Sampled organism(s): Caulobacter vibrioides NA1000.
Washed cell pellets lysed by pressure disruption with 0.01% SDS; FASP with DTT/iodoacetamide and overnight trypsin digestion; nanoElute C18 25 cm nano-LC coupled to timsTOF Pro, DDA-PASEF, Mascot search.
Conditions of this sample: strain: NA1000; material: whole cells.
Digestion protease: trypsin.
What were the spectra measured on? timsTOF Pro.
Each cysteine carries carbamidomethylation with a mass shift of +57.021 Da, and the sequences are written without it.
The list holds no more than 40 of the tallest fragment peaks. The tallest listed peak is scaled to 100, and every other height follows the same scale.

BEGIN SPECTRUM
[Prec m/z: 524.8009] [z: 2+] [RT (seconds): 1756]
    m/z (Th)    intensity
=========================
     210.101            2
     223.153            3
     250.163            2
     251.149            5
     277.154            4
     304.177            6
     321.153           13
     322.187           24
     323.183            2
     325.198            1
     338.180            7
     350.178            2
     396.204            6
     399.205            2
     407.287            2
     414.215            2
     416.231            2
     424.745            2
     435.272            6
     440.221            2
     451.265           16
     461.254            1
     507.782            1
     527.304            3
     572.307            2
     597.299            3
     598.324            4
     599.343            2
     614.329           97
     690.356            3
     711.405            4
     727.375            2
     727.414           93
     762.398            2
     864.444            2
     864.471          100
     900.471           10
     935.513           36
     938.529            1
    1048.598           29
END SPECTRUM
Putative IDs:
1) IAHLYLYR: 0.99
Chemical formula: C51H77N13O11
Error: +0.7 ppm
Explained intensity: 88%
Protein: histidine kinase (cckA, A0A0H3C8Q4)
Residues: 275-282
Order not fixed by the main ion series: Y7-R8
Fragment annotation:
  338.180 y2+
  451.265 y3+
  614.329 y4+
  727.414 y5+
  864.471 y6+
  935.513 y7+
  322.187 b3+
  435.272 b4+
  598.324 b5+
  321.153 y2-NH3+
  597.299 y4-NH3+
  304.177 b3-H2O+
  1048.598 parent+
  223.153 internal HL-CO
  251.149 internal HL
  277.154 internal LY
  414.215 internal HLY